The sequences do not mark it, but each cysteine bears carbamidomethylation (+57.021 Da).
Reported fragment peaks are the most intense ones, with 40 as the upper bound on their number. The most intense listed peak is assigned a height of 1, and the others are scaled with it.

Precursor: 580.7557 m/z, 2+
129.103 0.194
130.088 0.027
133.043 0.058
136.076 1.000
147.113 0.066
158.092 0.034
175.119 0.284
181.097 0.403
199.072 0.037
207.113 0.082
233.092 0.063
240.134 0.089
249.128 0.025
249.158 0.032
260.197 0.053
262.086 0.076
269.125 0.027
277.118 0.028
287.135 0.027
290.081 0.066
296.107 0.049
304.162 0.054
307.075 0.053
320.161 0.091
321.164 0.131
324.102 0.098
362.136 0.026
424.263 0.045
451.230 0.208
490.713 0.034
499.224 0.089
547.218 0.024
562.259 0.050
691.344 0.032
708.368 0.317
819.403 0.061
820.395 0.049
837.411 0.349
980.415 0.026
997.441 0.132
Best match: YCEKEFER [near certain, 99%]
Mods: only the fixed ones; Elemental formula: C50H73N13O17S; Error: +0.0 ppm; Bonds covered: 6 of 7; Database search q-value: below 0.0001; From protein: Aspartate carbamoyltransferase regulatory chain (pyrI, B4F2M1); Position in protein: 140-147; Taxon: Proteus mirabilis; Precursor neutral mass: 1159.497 Da; Order not shown by the fragments: K4-E5
Fragment annotation: C(cam) immonium = 133.043, Y immonium = 136.076, y1-NH3 = 158.092, y1 = 175.119, CE-CO internal = 262.086, EF internal = 277.118, y2-NH3 = 287.135, CE internal = 290.081, a2 = 296.107, y2 = 304.162, b2 = 324.102, y3 = 451.230, y7-NH3++ = 490.713, y7++ = 499.224, CEKE internal = 547.218, y4-H2O = 562.259, y5-NH3 = 691.344, y5 = 708.368, y6-H2O = 819.403, y6 = 837.411, y7-NH3 = 980.415, y7 = 997.441

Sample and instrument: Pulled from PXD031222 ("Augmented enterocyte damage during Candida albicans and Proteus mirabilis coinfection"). Species in the dataset: Candida albicans and Proteus mirabilis HI4320. The sample: strain: HI4320; medium: KBM cell culture medium; treatment: none (unconditioned medium); time: 5 h. The protease here was trypsin. Acquired on Q Exactive HF.